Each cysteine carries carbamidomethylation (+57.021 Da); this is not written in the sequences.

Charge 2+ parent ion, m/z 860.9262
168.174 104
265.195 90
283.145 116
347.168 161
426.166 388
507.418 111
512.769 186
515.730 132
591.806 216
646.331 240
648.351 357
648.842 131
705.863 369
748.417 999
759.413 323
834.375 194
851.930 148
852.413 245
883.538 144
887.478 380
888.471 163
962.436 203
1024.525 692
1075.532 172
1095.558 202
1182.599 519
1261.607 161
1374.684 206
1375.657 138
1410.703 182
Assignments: y3 +GDR at 347.168 | y5 +WI at 646.331 | y6 +L at 759.413 | y7 +Q at 887.478 | y8 +H at 1024.525 | y8 2+ at 512.769 | y9 +A at 1095.558 | y10 +S at 1182.599 | y10 2+ at 591.806 | y11 2+ +L at 648.351 | y12 +D at 1410.703 | y12 2+ at 705.863 | b3 +FYD at 426.166 | b7 at 834.375 | b8 +Q at 962.436 | b9 +L at 1075.532 | b10 +W at 1261.607 | b11 +I at 1374.684 | a2 at 283.145 | prec-H2O 2+ at 851.930 | prec-NH3 2+ at 852.413
Call: FYDLSAHQLWIGDR (99%)
Mods: none; Calculated monoisotopic mass: 1719.8369 Da; Precursor error: +0.5 ppm; Explained intensity: 74%; Source protein: Phospho-2-dehydro-3-deoxyheptonate aldolase (aroH1, A0A0D8FY20); Location: 256-269

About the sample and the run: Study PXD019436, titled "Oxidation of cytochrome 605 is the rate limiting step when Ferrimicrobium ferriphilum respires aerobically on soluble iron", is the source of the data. Taxon: Ferrimicrobium acidiphilum DSM 19497. Sample details: strain: DSM 19497; material: cells. The proteins underwent trypsin digestion. The instrument was Orbitrap Fusion, and the fragmentation method was HCD.